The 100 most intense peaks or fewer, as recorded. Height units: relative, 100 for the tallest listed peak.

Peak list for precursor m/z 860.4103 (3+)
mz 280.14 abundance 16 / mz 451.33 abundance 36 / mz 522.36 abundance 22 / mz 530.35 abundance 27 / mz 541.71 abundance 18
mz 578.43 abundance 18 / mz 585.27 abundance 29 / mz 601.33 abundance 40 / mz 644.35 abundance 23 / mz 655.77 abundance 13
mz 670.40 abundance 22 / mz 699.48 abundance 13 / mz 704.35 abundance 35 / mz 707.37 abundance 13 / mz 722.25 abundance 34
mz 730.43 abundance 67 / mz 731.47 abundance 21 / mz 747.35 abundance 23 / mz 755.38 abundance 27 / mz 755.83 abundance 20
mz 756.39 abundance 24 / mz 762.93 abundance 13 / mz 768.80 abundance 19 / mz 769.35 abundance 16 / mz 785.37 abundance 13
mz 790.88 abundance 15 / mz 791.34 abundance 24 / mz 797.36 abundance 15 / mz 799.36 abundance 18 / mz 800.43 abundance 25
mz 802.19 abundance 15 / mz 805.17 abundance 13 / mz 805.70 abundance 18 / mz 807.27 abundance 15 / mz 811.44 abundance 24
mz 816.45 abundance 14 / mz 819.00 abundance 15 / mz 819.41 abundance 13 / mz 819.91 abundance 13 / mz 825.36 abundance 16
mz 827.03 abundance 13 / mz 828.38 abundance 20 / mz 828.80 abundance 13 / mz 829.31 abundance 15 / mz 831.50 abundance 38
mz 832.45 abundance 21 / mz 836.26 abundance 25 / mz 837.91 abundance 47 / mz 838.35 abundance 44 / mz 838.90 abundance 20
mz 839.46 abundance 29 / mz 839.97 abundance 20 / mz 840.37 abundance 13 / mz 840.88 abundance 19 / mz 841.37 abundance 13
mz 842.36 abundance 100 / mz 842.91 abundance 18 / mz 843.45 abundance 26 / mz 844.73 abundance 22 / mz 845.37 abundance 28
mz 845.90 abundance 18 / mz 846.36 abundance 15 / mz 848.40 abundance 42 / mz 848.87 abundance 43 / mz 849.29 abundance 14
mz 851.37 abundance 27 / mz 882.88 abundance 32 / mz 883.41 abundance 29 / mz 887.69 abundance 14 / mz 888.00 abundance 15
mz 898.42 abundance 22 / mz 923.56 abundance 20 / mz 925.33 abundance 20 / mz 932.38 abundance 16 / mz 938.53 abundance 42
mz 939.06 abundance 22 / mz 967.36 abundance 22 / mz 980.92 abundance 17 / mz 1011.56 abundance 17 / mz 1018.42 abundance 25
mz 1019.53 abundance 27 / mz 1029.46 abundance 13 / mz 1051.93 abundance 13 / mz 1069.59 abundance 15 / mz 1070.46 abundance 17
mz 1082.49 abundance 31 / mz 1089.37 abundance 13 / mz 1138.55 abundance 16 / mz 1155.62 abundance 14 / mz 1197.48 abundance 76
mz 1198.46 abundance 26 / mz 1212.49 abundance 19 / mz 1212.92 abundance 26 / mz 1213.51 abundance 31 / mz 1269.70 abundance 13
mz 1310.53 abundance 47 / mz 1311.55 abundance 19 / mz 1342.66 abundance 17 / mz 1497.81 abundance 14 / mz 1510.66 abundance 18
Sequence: [+304.2071]-GPAAEEPLSLLDDMNHC[+57.0215]YSR
Confidence in the match: near certain, 99%
Other possibilities: none found
Mods: a TMTpro tag on the N-terminus and carbamidomethylation on C17
Molecular formula: C103[13C]7H172N28[15N]2O37S2
Theoretical neutral mass: 2578.2117 Da
Intensity explained: 27%
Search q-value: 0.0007
From protein: DNA-binding protein inhibitor ID-3 (ID3, Q02535)
Taxon: Homo sapiens
Observed mass: 2578.209 Da
Peak assignments: 530.35 b3, 585.27 y4, 601.33 b4, 655.77 y10^2, 722.25 y5, 730.43 b5, 731.47 b5 iso1, 755.83 y12^2, 831.50 a6, 836.26 y6, 938.53 b7-18, 967.36 y7, 1069.59 b8, 1082.49 y8, 1197.48 y9, 1198.46 y9 iso1, 1269.70 b10, 1310.53 y10, 1311.55 y10 iso1, 1497.81 b12, 1510.66 y12

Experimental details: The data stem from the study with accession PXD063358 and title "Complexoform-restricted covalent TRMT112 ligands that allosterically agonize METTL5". Derived from Homo sapiens. Cleavage enzyme: trypsin. The peptide ions were fragmented by CID. Fragment tolerance: 0.5 m/z.